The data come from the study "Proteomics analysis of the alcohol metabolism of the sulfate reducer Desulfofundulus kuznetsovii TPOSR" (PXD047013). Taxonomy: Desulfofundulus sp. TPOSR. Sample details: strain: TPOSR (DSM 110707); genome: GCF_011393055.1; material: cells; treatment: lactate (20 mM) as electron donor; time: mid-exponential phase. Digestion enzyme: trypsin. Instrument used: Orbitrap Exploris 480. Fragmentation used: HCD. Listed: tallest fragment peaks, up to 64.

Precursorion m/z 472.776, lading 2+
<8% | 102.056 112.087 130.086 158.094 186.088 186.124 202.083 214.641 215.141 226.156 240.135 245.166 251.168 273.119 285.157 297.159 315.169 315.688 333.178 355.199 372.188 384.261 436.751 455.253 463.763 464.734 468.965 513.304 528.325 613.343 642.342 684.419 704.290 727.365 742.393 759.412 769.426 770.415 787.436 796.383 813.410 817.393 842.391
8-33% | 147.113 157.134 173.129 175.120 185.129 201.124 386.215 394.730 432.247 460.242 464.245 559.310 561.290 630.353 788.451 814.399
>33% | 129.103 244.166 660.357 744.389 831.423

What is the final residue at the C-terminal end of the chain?
K = lysine.

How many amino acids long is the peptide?
Number of residues: 9.

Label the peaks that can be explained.
| m/z | ion |
|---|---|
| 102.056 | immonium E |
| 129.103 | a_2 |
| 130.086 | y_1-NH3 |
| 147.113 | y_1 |
| 315.169 | y_3-H2O |
| 333.178 | y_3 |
| 384.261 | b_4 |
| 386.215 | y_7-NH3^2 |
| 394.730 | y_7^2 |
| 432.247 | y_4 |
| 513.304 | b_5 |
| 561.290 | y_5 |
| 642.342 | y_6-H2O |
| 660.357 | y_6 |
| 788.451 | y_7 |

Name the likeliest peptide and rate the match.
GVKVEVGEK, probability 99%
Probable co-eluting peptide: ISNAVSEPK (2+, m/z 472.76): b_2 201.124, y_2 244.166, y_4 460.242, y_5 559.310, y_7 744.389, y_8 831.423